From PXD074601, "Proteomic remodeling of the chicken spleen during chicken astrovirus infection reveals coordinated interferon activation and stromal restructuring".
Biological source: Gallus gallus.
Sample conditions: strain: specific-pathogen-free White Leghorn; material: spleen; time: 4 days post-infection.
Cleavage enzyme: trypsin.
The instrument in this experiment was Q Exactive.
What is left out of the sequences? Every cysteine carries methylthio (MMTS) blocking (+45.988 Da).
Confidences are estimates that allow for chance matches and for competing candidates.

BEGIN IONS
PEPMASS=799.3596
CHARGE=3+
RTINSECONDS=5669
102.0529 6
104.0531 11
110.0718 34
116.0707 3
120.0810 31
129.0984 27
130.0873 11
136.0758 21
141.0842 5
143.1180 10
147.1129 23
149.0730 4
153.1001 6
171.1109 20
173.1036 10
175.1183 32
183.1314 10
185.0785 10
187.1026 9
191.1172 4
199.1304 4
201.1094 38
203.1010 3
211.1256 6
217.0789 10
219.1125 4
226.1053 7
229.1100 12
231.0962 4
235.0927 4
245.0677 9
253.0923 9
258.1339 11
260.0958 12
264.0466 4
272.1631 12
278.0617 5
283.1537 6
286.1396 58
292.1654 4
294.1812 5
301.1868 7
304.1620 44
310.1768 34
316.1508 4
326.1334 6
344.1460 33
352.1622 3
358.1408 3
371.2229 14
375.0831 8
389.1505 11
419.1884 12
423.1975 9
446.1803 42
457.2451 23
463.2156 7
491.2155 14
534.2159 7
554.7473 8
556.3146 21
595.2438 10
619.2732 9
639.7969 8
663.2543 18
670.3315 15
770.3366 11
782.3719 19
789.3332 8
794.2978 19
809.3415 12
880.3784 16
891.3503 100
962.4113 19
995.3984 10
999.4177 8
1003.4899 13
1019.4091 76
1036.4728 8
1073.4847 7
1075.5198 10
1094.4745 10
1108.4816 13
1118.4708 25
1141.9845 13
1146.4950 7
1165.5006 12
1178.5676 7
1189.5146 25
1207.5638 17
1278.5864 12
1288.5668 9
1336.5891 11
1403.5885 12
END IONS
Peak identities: 891.3503 (y7) | 1019.4091 (y9) | 286.1396 (b3) | 304.1620 (y2) | 446.1803 (y7^2) | 110.0718 (immonium H) | 344.1460 (DID internal) | 175.1183 (y1) | 1189.5146 (y11) | 1118.4708 (y10) | 171.1109 (b2) | 794.2978 (y6) | 663.2543 (y5) | 1207.5638 (b12) | 1108.4816 (b11) | 1141.9845 (y22^2) | 419.1884 (y3) | 1278.5864 (b13) | 1403.5885 (y13) | 104.0531 (immonium M) | 143.1180 (a2) | 253.0923 (HD internal) | 423.1975 (DGLH internal) | 1288.5668 (y12) | 999.4177 (y19^2) | 639.7969 (b13^2) | 554.7473 (b11^2) | 534.2159 (y4) | 153.1001 (b2-H2O) | 352.1622 (HDV internal) | 358.1408 (PME internal)
Peptide call: LGDIDGDGLHDVAVGAPMEDDER
Certainty: 98%
Could also be: -
Mods: none | Formula: C98H154N28O40S | Calculated mass: 2395.0598 Da | Matched intensity: 50% | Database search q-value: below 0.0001 | Protein match: Integrin subunit alpha D (ITGAD, A0A8V0Z045) | Location: 676-698 | Taxon: Gallus gallus | Measured neutral mass: 2395.057 Da